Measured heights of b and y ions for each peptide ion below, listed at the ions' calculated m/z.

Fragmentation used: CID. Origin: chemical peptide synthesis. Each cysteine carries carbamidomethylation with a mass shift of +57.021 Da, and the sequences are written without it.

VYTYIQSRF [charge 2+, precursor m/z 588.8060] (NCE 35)
<peaks>
peak(166.086, 1) y1
peak(263.139, 13) b2
peak(269.143, 1) y4++
peak(322.187, 5) y2
peak(325.685, 1) y5++
peak(364.187, 12) b3
peak(407.216, 1) y6++
peak(409.219, 17) y3
peak(457.740, 8) y7++
peak(506.267, 100) b8++
peak(527.250, 3) b4
peak(537.278, 29) y4
peak(539.272, 3) y8++
peak(640.334, 12) b5
peak(650.362, 18) y5
peak(768.393, 9) b6
peak(813.425, 16) y6
peak(855.425, 3) b7
peak(914.473, 54) y7
peak(1011.526, 29) b8
peak(1077.536, 1) y8
</peaks>

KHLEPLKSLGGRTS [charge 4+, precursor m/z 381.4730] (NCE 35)
<peaks>
peak(133.584, 1) b2++
peak(170.101, 1) b4+++
peak(182.103, 1) y3++
peak(202.452, 1) b5+++
peak(207.098, 1) y2
peak(239.124, 2) y5++
peak(240.146, 1) b6+++
peak(254.648, 14) b4++
peak(266.161, 2) b2
peak(269.156, 1) y8+++
peak(282.845, 1) b7+++
peak(295.666, 1) y6++
peak(303.174, 1) b5++
peak(306.850, 1) y9+++
peak(311.855, 1) b8+++
peak(339.182, 53) y7++
peak(339.201, 53) y10+++
peak(349.550, 1) b9+++
peak(359.716, 2) b6++
peak(363.199, 3) y3
peak(368.557, 3) b10+++
peak(387.564, 1) b11+++
peak(403.230, 6) y8++
peak(419.910, 5) y12+++
peak(420.220, 5) y4
peak(423.763, 1) b7++
peak(459.772, 5) y9++
peak(465.597, 1) y13+++
peak(467.279, 1) b8++
peak(473.281, 2) b13+++
peak(477.242, 9) y5
peak(508.288, 100) b4
peak(508.298, 100) y10++
peak(523.821, 1) b9++
peak(552.332, 1) b10++
peak(572.820, 1) y11++
peak(580.843, 1) b11++
peak(590.326, 1) y6
peak(605.341, 1) b5
peak(629.362, 1) y12++
peak(677.358, 2) y7
peak(718.425, 1) b6
peak(805.453, 1) y8
peak(918.537, 1) y9
peak(933.552, 1) b8
</peaks>

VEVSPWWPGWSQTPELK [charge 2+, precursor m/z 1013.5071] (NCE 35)
<peaks>
peak(328.187, 1) b3
peak(389.239, 1) y3
peak(415.219, 2) b4
peak(486.292, 9) y4
peak(512.271, 1) b5
peak(523.269, 1) y9++
peak(587.340, 4) y5
peak(664.835, 2) y11++
peak(698.351, 7) b6
peak(715.398, 1) y6
peak(757.875, 1) y12++
peak(802.430, 14) y7
peak(806.401, 46) y13++
peak(849.917, 19) y14++
peak(884.430, 45) b7
peak(899.452, 6) y15++
peak(963.973, 1) y16++
peak(981.483, 2) b8
peak(988.510, 2) y8
peak(1038.504, 1) b9
peak(1045.531, 3) y9
peak(1142.584, 100) y10
peak(1224.584, 7) b10
peak(1311.616, 1) b11
peak(1328.663, 15) y11
peak(1439.674, 2) b12
peak(1514.743, 1) y12
peak(1540.722, 8) b13
peak(1611.795, 8) y13
peak(1637.775, 1) b14
peak(1698.828, 2) y14
peak(1766.817, 1) b15
peak(1797.896, 1) y15
peak(1879.901, 1) b16
</peaks>

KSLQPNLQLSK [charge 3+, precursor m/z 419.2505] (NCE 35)
<peaks>
peak(147.113, 5) y1
peak(165.113, 1) b3++
peak(174.118, 1) y3++
peak(216.134, 3) b2
peak(229.142, 27) b4++
peak(234.145, 11) y2
peak(238.147, 2) y4++
peak(277.668, 2) b5++
peak(294.689, 6) y5++
peak(329.218, 8) b3
peak(334.690, 17) b6++
peak(347.229, 26) y3
peak(351.711, 1) y6++
peak(400.237, 100) y7++
peak(455.261, 12) b8++
peak(457.277, 45) b4
peak(464.267, 5) y8++
peak(475.287, 26) y4
peak(511.803, 12) b9++
peak(554.330, 8) b5
peak(555.319, 11) b10++
peak(564.325, 3) y10++
peak(588.372, 21) y5
peak(668.373, 7) b6
peak(702.414, 3) y6
peak(781.457, 2) b7
peak(799.467, 8) y7
peak(909.515, 1) b8
peak(1022.599, 1) b9
</peaks>

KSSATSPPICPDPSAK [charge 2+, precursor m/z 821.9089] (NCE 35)
<peaks>
peak(303.166, 1) b3
peak(305.182, 2) y3
peak(374.203, 1) b4
peak(402.235, 58) y4
peak(435.240, 1) b9++
peak(444.218, 1) y8++
peak(475.251, 2) b5
peak(515.255, 1) b10++
peak(517.262, 1) y5
peak(541.271, 4) y10++
peak(562.283, 13) b6
peak(584.787, 1) y11++
peak(614.314, 9) y6
peak(621.295, 1) b12++
peak(635.311, 1) y12++
peak(659.336, 2) b7
peak(713.338, 1) b14++
peak(714.345, 1) y14++
peak(748.856, 1) b15++
peak(756.389, 2) b8
peak(774.345, 10) y7
peak(869.473, 10) b9
peak(887.429, 1) y8
peak(984.482, 7) y9
peak(1029.503, 11) b10
peak(1081.535, 66) y10
peak(1126.556, 1) b11
peak(1168.567, 15) y11
peak(1241.583, 100) b12
peak(1269.614, 6) y12
peak(1338.636, 1) b13
peak(1340.651, 2) y13
peak(1425.668, 2) b14
peak(1427.683, 3) y14
peak(1496.705, 2) b15
peak(1514.716, 4) y15
</peaks>

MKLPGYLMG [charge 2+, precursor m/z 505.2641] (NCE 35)
<peaks>
peak(207.080, 11) y2
peak(260.143, 26) b2
peak(264.154, 1) b5++
peak(320.164, 9) y3
peak(345.686, 1) b6++
peak(373.227, 40) b3
peak(402.228, 7) b7++
peak(439.744, 1) y8++
peak(467.748, 100) b8++
peak(470.280, 5) b4
peak(483.227, 4) y4
peak(527.301, 1) b5
peak(540.249, 4) y5
peak(637.301, 71) y6
peak(690.364, 18) b6
peak(750.385, 39) y7
peak(803.448, 38) b7
peak(878.480, 14) y8
peak(934.489, 1) b8
</peaks>

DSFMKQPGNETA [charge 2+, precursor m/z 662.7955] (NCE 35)
<peaks>
peak(191.103, 2) y2
peak(203.066, 1) b2
peak(320.145, 1) y3
peak(350.135, 19) b3
peak(369.168, 1) b6++
peak(422.712, 1) y8++
peak(434.188, 3) y4
peak(446.205, 5) b8++
peak(481.175, 14) b4
peak(488.232, 6) y9++
peak(491.210, 2) y5
peak(503.227, 1) b9++
peak(561.766, 31) y10++
peak(567.748, 13) b10++
peak(588.262, 100) y6
peak(605.282, 46) y11++
peak(609.270, 46) b5
peak(618.272, 70) b11++
peak(716.321, 11) y7
peak(737.329, 67) b6
peak(834.381, 3) b7
peak(844.416, 31) y8
peak(891.403, 3) b8
peak(975.456, 20) y9
peak(1005.446, 6) b9
peak(1122.525, 2) y10
peak(1134.488, 9) b10
</peaks>

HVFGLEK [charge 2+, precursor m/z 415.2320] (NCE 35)
<peaks>
peak(147.113, 8) y1
peak(221.116, 1) b4++
peak(237.135, 46) b2
peak(276.155, 3) y2
peak(277.658, 1) b5++
peak(297.168, 1) y5++
peak(342.179, 1) b6++
peak(346.703, 1) y6++
peak(384.203, 2) b3
peak(389.239, 1) y3
peak(441.224, 2) b4
peak(446.261, 5) y4
peak(554.309, 11) b5
peak(593.329, 100) y5
peak(683.351, 28) b6
peak(692.398, 31) y6
</peaks>

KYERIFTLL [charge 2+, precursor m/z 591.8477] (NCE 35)
<peaks>
peak(245.186, 5) y2
peak(289.158, 1) b4++
peak(292.166, 1) b2
peak(346.234, 2) y3
peak(419.235, 3) b6++
peak(421.208, 2) b3
peak(446.269, 1) y7++
peak(469.758, 17) b7++
peak(493.302, 2) y4
peak(526.300, 100) b8++
peak(527.800, 1) y8++
peak(577.309, 4) b4
peak(606.386, 1) y5
peak(690.393, 6) b5
peak(762.487, 5) y6
peak(837.462, 10) b6
peak(891.530, 12) y7
peak(938.509, 4) b7
peak(1051.594, 4) b8
peak(1054.593, 30) y8
</peaks>

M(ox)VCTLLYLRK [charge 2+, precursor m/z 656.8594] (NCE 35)
<peaks>
peak(247.111, 16) b2
peak(303.214, 20) y2
peak(346.726, 1) y5++
peak(403.268, 1) y6++
peak(407.142, 23) b3
peak(416.298, 33) y3
peak(508.189, 9) b4
peak(533.807, 70) y8++
peak(579.361, 100) y4
peak(583.807, 19) b9++
peak(621.273, 15) b5
peak(692.445, 89) y5
peak(734.358, 17) b6
peak(805.529, 45) y6
peak(897.421, 11) b7
peak(906.577, 59) y7
peak(1010.505, 4) b8
peak(1066.608, 93) y8
peak(1165.676, 4) y9
peak(1166.606, 16) b9
</peaks>